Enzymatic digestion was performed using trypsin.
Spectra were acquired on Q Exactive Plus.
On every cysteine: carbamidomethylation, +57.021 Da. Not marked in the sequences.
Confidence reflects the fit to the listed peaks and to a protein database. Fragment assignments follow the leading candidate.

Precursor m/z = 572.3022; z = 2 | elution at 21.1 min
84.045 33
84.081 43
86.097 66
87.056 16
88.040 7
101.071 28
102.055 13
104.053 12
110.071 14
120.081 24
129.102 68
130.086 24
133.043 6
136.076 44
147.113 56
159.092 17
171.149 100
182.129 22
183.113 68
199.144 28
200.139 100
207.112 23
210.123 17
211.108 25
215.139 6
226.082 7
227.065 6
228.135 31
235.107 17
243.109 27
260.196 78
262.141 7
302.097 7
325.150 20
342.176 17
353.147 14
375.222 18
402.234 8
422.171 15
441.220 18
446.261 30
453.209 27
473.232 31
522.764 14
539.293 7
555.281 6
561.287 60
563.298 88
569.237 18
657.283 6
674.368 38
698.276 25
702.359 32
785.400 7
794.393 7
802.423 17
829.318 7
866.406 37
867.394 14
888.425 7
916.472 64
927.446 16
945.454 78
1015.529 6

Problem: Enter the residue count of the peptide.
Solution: 10 residues long.

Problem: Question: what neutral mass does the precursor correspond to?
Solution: Neutral mass: 1142.590 Da; formula: (m/z − 1.00728) × 2.

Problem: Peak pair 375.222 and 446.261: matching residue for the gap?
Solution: Measured gap 71.039 versus residue mass 71.037: a match to alanine (A).

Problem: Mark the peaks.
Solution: y1 +K 147.113 | y2 +L 260.196 | y3 +D 375.222 | y4 +A 446.261 | y5 +D 561.287 | y6 +I 674.368 | y7 +Q 802.423 | y8 +N 916.472 | b2 +QV 228.135 | b3 +N 342.176 | y1-H2O 129.102 | y1-NH3 130.086 | y7-NH3 785.400 | b2-H2O 210.123 | b2-NH3 211.108 | b3-NH3 325.150 | b4-NH3 453.209 | b8-H2O 866.406 | a1 101.071 | a2 200.139 | precursor-H2O^2+ 563.298 | internal-NQ 243.109 | internal-DAD 302.097 | Imm-Q-NH3 84.045 | Imm-K-NH3 84.081 | Imm-L/I 86.097 | Imm-N 87.056 | Imm-D 88.040

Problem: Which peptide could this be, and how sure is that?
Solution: QVNQIDADLK
P(correct): 99%

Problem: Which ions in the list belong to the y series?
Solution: y1, y2, y3, y4, y5, y6, y7 and y8.